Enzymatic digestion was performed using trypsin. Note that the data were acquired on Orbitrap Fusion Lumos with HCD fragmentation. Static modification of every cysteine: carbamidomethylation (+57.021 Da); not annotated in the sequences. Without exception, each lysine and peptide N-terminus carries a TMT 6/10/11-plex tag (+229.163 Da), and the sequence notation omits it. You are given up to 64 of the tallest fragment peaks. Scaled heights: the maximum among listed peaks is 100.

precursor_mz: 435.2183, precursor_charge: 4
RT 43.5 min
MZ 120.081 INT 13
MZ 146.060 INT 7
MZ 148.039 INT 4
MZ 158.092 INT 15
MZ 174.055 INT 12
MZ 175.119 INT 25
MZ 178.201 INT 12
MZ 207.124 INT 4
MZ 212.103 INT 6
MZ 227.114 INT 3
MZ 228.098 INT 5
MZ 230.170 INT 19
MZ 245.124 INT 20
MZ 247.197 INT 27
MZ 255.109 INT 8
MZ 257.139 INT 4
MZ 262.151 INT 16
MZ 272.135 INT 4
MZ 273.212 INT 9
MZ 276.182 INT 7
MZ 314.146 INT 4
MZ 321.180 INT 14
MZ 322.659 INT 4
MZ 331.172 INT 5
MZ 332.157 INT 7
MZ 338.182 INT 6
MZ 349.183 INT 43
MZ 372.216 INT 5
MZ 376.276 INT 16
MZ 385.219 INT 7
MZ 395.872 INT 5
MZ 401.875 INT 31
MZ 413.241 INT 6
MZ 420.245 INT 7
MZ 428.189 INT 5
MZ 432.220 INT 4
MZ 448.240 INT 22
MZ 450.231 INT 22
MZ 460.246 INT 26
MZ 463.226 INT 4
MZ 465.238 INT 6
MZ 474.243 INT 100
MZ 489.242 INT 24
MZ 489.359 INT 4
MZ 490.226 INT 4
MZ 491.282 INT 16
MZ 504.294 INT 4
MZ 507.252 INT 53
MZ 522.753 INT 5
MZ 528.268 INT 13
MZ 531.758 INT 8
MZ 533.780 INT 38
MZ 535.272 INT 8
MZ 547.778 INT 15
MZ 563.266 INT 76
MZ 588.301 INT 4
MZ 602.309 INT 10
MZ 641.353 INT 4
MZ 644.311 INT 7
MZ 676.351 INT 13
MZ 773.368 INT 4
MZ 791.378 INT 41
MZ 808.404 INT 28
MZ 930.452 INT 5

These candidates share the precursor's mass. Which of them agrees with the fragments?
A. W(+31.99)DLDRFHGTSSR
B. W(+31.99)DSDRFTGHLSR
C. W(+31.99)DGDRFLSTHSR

Choice A, W(+31.99)DLDRFHGTSSR. In terms of matched b and y ions, the counts are 15 for A, 5 for B and 5 for C.

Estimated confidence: 0.90
Peaks accounted for:
175.119 y1
262.151 y2
349.183 y3
450.231 y4
507.252 y5
644.311 y6
322.659 y6^2
531.758 y9^2
588.301 y10^2
448.240 b1
563.266 b2
676.351 b3
791.378 b4
474.243 b5^2
547.778 b6^2
158.092 y1-17
245.124 y2-17
331.172 y3-18
332.157 y3-17
432.220 y4-18
489.242 y5-18
490.226 y5-17
314.146 y6-17^2
522.753 y9-18^2
773.368 b4-18
930.452 b5-17
465.238 b5-18^2
420.245 a1
535.272 a2
272.135 internal DR
385.219 internal LDR
120.081 Imm-F
230.170 cleaved tag